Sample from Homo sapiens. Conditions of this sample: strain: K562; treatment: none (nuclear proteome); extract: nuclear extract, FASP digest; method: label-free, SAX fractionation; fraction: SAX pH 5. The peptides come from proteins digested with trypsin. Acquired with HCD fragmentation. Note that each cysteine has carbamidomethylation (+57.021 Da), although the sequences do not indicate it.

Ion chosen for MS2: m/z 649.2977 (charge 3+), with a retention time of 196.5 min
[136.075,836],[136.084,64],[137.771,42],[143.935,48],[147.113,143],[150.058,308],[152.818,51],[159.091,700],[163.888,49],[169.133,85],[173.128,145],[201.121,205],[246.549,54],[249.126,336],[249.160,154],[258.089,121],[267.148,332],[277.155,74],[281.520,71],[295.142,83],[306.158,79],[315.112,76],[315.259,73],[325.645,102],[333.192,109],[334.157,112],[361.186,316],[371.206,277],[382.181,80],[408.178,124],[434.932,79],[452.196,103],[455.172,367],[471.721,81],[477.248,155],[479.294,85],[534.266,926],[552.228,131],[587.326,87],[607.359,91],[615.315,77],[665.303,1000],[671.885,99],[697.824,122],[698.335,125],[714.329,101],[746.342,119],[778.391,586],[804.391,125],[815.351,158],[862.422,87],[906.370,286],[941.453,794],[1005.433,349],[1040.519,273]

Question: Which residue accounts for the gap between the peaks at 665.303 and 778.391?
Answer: The distance between the peaks is 113.088, which fits the residue mass of leucine or isoleucine (L/I), 113.084.

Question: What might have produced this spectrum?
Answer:
- FFCPPPCVYLMGSGWK 99%

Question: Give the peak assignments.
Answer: immonium Y (136.075), y1 (147.113), immonium W (159.091), YL-CO internal (249.160), CP internal (258.089), a2 (267.148), YL internal (277.155), b2 (295.142), y2 (333.192), CPPP internal (452.196), b3 (455.172), y4 (477.248), y5 (534.266), b4 (552.228), y6 (665.303), y12++ (697.824), PPPCVY internal (714.329), b6 (746.342), y7 (778.391), b7 (906.370), y8 (941.453), b8 (1005.433), y9 (1040.519)

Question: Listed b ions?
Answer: b2, b3, b4, b6, b7 and b8.

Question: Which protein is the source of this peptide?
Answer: Recombining binding protein suppressor of hairless (RBPJ, Q06330), residues 66 to 81.

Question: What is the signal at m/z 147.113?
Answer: Ion y1 is the peak at m/z 147.113: the last residue (K), charge 1+.